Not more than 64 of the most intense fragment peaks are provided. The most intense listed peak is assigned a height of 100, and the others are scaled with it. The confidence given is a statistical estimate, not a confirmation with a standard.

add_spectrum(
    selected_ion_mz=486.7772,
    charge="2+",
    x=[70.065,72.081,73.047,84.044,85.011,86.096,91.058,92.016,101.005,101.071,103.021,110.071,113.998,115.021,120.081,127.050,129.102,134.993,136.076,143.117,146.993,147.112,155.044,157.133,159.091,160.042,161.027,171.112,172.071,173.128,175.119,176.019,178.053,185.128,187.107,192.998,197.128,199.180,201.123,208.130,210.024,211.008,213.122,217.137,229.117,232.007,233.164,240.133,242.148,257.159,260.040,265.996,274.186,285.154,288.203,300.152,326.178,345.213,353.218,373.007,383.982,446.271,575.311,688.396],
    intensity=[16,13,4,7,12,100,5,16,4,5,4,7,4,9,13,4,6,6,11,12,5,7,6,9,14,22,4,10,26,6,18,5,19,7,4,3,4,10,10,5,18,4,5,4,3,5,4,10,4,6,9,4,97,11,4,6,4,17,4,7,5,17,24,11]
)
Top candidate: GNLLEGLTR
Assignment confidence: 98%
Competing matches: none in contention
Calculated monoisotopic mass: 971.5400 Da; Intensity explained: 32%; Cleavages seen: 5 of 8; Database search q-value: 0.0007; Cleavage: one end was not made by the enzyme; Residues whose order the peaks leave open: G1-N2, G6-T8
Peak assignments:
imm(E-18): 84.04
imm(L/I): 86.10
b2-17: 155.04
b2: 172.07
y1: 175.12
a3: 257.16
b3: 285.15
LEG internal: 300.15
y4: 446.27
y5: 575.31
y6: 688.40

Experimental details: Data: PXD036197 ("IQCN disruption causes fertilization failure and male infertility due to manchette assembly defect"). Species sampled: Mus musculus. The digest was prepared with trypsin. Instrument = Q Exactive HF. These are deconvoluted peaks, so an ion of higher charge, the precursor included, can appear at its 1+ m/z.